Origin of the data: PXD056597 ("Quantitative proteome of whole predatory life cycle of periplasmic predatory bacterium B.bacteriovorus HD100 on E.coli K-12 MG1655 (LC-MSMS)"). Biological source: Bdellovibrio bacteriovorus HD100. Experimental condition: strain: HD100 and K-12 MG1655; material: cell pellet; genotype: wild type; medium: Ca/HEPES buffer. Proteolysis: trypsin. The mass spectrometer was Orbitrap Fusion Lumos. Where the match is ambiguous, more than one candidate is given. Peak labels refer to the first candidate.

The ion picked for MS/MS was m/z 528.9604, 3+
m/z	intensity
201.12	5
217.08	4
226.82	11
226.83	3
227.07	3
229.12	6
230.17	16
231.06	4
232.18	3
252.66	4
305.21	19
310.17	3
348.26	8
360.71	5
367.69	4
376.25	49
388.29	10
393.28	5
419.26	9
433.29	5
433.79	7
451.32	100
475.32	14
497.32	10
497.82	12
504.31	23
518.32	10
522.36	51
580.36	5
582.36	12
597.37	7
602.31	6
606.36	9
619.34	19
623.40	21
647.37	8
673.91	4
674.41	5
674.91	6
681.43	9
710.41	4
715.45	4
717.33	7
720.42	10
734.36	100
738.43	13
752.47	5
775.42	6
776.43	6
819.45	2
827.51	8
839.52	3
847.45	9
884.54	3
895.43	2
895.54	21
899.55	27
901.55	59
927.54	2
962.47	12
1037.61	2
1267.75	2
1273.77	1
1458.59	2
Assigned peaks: 201.12 (int. DL-CO), 217.08 (int. DT), 229.12 (int. DL), 231.06 (int. DD), 305.21 (intact tag), 348.26 (a1), 360.71 (y4-H2O(2+)), 376.25 (b1), 451.32 (y1), 504.31 (b2), 522.36 (y2), 602.31 (b3-NH3), 619.34 (b3), 623.40 (y3), 717.33 (b4-NH3), 720.42 (y4-H2O), 734.36 (b4), 738.43 (y4), 847.45 (b5), 962.47 (b6)
Putative peptide: [TMTpro]-AQDDLDTAK[TMTpro] 0.99
Modified residues: a TMTpro tag on the N-terminus and a TMTpro tag on K9
Formula: C55[13C]14H115N13[15N]4O24
Theoretical neutral mass: 1583.8652 Da
Explained intensity: 57%
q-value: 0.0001
From protein: HEPN domain-containing protein (Bd0786, Q6MPQ9)
Residues the ladder does not order: none